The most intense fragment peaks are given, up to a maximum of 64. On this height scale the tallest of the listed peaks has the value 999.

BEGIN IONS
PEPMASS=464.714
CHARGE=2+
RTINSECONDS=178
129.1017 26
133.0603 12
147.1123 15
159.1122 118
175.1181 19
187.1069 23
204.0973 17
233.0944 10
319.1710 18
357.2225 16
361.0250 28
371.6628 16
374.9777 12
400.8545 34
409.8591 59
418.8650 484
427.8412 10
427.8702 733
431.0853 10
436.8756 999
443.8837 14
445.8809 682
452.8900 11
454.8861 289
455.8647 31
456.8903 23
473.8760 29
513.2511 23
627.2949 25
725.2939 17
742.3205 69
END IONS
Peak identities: y1 175.1181, y3 319.1710, y5 513.2511, y6 627.2949, y7 742.3205, y7++ 371.6628, b2 187.1069, y7-NH3 725.2939, a2 159.1122
Ranking:
  SVDNGHSGR, 0.90
Mods: none
Calculated monoisotopic mass: 927.4159 Da
Intensity explained: 8%
Bonds covered: 5 of 8
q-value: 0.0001
Source protein: Titin (Ttn, A2ASS6)
Taxon: Mus musculus
Stretches of unproven order: S1-V2, G5-H6, S7-G8

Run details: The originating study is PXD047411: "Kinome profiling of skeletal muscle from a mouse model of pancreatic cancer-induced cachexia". Sampled organism(s): Mus musculus. The sample was digested using trypsin. The spectra come from Q Exactive HF, and fragmentation was by HCD.